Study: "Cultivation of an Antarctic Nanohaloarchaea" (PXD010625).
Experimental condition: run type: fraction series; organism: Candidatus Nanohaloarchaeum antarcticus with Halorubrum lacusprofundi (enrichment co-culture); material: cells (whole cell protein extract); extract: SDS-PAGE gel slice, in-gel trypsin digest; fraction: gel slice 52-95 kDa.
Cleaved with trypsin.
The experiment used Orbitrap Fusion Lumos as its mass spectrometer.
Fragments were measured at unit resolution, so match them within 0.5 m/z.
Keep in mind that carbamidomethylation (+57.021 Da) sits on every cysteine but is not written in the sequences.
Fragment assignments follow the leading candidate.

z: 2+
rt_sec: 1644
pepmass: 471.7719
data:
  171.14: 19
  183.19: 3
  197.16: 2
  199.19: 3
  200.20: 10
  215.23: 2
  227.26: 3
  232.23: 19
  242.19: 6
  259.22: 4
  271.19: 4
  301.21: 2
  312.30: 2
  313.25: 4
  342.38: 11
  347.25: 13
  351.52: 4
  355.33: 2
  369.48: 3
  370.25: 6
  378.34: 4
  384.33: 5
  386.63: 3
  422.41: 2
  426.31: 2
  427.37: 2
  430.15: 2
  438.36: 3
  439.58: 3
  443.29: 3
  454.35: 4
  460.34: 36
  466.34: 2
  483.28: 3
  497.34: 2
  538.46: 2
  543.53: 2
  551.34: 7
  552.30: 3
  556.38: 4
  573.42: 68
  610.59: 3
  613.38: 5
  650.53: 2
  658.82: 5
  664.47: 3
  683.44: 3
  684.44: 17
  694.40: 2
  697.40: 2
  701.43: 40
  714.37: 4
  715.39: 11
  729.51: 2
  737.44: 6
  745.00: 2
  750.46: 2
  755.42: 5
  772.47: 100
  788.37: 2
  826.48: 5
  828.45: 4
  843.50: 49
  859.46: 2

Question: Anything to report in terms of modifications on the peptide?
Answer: Modifications to report: none.

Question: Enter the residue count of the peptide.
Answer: A total of 9 residues.

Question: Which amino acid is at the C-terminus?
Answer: The residue is arginine (R).

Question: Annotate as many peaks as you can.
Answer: b2 = 171.14, y2-17 = 215.23, y2 = 232.23, b3 = 242.19, y6-18^2 = 342.38, y3 = 347.25, b4 = 370.25, y4-17 = 443.29, y4 = 460.34, b5 = 483.28, y5-17 = 556.38, y5 = 573.42, y6-17 = 684.44, b7-17 = 694.40, y6 = 701.43, b8-18 = 750.46, y7-17 = 755.42, y7 = 772.47, y8-17 = 826.48, y8 = 843.50

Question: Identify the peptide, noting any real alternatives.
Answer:
1) VAAQLLDGR (confidence 0.99)

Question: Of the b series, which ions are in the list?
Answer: b2, b3, b4 and b5.

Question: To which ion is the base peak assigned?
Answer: At m/z 772.47 the ion is y7, which denotes the last 7 residues (AQLLDGR), charge 1+.